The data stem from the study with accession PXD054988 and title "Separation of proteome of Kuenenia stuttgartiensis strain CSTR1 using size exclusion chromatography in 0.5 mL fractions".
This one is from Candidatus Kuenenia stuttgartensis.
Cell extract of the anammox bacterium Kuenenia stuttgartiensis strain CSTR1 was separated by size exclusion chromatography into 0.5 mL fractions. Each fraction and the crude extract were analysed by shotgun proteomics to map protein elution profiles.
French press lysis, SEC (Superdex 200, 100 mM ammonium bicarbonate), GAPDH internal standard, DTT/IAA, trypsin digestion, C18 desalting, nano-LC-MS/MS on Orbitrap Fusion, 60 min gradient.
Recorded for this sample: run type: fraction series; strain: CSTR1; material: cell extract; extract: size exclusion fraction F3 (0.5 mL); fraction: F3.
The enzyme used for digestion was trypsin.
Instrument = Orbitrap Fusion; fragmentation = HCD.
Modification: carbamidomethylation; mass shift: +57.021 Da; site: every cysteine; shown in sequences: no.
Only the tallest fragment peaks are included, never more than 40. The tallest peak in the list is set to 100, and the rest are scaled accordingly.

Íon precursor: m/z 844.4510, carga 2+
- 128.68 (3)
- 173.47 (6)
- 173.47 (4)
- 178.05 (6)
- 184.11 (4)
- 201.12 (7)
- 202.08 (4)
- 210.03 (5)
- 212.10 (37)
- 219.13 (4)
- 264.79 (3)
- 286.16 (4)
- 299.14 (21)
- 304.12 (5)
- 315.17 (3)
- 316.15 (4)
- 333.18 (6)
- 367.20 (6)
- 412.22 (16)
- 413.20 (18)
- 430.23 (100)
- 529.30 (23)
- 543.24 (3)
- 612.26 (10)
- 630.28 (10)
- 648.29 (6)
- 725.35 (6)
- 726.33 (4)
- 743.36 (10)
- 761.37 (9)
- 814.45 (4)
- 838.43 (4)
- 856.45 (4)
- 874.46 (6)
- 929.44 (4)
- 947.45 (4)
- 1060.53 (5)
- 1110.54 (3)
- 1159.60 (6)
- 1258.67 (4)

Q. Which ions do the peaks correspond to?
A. y4 430.23 | int. PN 212.10 | y5 529.30 | int. PNS 299.14 | y4-NH3 413.20 | y4-H2O 412.22 | b7-H2O 630.28 | b8-H2O 743.36 | b8 761.37 | b2 201.12 | b9 874.46 | y3 333.18 | b7 648.29 | b11 1159.60 | int. STD 304.12 | b10 1060.53 | b9-H2O 856.45 | y2 219.13 | y7 814.45 | b12 1258.67 | y3-NH3 316.15 | int. PN-CO 184.11 | int. NS 202.08 | int. WV 286.16 | y3-H2O 315.17 | b6-H2O 543.24

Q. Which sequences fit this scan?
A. ISSTDGSLIWVVPNSL (confident, 99%)

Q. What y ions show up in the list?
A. y2, y3, y4, y5 and y7.

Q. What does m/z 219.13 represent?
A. The peak at m/z 219.13 is y2: the last 2 residues (SL), charge 1+.

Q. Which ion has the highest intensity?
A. The peak at m/z 430.23 comes from y4, that is, the last 4 residues (PNSL), charge 1+.